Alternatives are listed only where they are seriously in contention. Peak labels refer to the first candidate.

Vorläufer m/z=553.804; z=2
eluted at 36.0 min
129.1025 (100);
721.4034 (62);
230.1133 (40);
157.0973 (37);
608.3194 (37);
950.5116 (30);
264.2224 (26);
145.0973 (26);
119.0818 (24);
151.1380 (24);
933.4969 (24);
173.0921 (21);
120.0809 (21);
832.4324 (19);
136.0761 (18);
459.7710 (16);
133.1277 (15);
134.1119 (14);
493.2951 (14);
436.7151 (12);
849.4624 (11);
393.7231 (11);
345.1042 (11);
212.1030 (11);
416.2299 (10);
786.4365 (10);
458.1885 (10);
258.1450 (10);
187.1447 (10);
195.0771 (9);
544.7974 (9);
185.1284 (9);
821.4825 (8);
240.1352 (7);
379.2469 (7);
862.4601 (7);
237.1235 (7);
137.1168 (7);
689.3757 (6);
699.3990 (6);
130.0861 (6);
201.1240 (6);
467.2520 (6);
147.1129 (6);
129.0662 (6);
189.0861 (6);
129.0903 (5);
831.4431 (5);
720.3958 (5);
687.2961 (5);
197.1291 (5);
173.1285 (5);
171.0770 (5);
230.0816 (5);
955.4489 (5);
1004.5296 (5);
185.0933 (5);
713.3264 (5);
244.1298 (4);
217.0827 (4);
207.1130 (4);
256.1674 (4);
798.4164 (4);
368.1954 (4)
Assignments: y1 +K(+4) (151.14) | y2 +L (264.22) | y3 +D (379.25) | y4 +N (493.30) | y5 +D (608.32) | y6 +I (721.40) | y7 +Q (849.46) | y8 +T (950.51) | b2 +GV (157.10) | b3 +T (258.15) | y1-H2O (133.13) | y1-NH3 (134.11) | y7-NH3 (832.43) | y7-H2O++ (416.23) | b3-H2O (240.14) | b4-H2O (368.20) | a2 (129.10) | p-H2O++ (544.80) | internal VT-CO (173.13) | internal VT (201.12) | internal TQ-H2O (212.10) | internal TQ (230.11) | internal DND (345.10) | internal IDND (458.19)
Best match: GVTQIDNDLK(+4)
Confidence in the match: 99%
Modifications: a SILAC label on K10; Calculated monoisotopic mass: 1105.5917 Da; Share of listed intensity explained: 59%; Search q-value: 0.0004; Protein match: V-type proton ATPase subunit C 1 (ATP6V1C1, P21283); Protein's organism: Homo sapiens; Residues whose order the peaks leave open: G1-V2

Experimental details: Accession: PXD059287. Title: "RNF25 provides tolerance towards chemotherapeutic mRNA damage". The sample was prepared from Homo sapiens. The sample: strain: HAP1; material: cells; dose: 5 µM; time: 4 hours; extract: diGly (ubiquitin remnant) peptide enrichment. Digestion was done with trypsin. Setup: Q Exactive Plus, HCD.